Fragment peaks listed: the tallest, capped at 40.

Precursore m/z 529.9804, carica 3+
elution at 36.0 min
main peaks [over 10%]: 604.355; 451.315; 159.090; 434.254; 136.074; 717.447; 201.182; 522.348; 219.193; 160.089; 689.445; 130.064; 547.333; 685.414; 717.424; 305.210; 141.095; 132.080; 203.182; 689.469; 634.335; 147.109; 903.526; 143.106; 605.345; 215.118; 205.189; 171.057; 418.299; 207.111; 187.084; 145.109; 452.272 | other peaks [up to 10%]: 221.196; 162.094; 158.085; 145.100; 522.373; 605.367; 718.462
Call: (itraq8)-EIGLWYAK(itraq8) (prob. 99%)
Mods: an iTRAQ 8-plex tag on the N-terminus and an iTRAQ 8-plex tag on K8 | Calculated monoisotopic mass: 1586.9282 Da | Precursor mass error: -5.5 ppm | Taxon: Mus musculus | Order taken from the database: none
Annotation: 136.074 (immonium Y) | 159.090 (immonium W) | 305.210 (intact tag) | 434.254 (b1) | 451.315 (y1) | 522.348 (y2) | 547.333 (b2) | 604.355 (b3) | 685.414 (y3) | 689.445 (a4) | 717.447 (b4) | 903.526 (b5)

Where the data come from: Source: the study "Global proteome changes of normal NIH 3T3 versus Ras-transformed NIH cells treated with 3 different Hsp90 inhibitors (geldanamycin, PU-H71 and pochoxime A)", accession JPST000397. Sample species: Mus musculus. The proteins had been digested by trypsin. Recorded on TripleTOF 5600.